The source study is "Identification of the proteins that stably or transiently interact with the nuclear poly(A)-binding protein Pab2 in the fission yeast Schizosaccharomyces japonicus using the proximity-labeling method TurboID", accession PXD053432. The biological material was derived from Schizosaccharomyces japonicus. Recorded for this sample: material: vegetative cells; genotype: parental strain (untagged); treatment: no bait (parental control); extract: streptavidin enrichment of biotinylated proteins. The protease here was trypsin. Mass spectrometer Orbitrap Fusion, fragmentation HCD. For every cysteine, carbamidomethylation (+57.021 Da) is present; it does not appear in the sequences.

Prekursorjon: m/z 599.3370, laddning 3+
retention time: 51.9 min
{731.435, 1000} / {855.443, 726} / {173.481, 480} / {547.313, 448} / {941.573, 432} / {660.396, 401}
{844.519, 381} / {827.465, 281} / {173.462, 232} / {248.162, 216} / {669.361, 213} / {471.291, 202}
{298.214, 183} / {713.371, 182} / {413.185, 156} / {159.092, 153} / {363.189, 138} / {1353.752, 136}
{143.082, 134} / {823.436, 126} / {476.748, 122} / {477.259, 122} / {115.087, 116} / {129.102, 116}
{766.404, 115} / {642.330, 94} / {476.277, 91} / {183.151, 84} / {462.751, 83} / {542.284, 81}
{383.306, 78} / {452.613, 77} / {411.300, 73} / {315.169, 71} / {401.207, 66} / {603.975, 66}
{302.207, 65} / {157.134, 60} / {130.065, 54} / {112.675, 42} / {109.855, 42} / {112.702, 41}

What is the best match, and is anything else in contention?
* AAATKPEWPLAIALDTK - 99%

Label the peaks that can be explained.
y_2 248.162, y_3 363.189, y_4 476.277, y_5 547.313, y_6 660.396, y_7 731.435, y_8 844.519, y_9 941.573, y_9^2 471.291, y_12 1353.752, y_15^2 827.465, b_2 143.082, b_4 315.169, b_7 669.361, b_8 855.443, b_9^2 476.748, y_1-H2O 129.102, a_2 115.087, int. LAI 298.214, int. ALDT 401.207, int. PEW 413.185, imm. W 159.092

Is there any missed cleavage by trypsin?
No.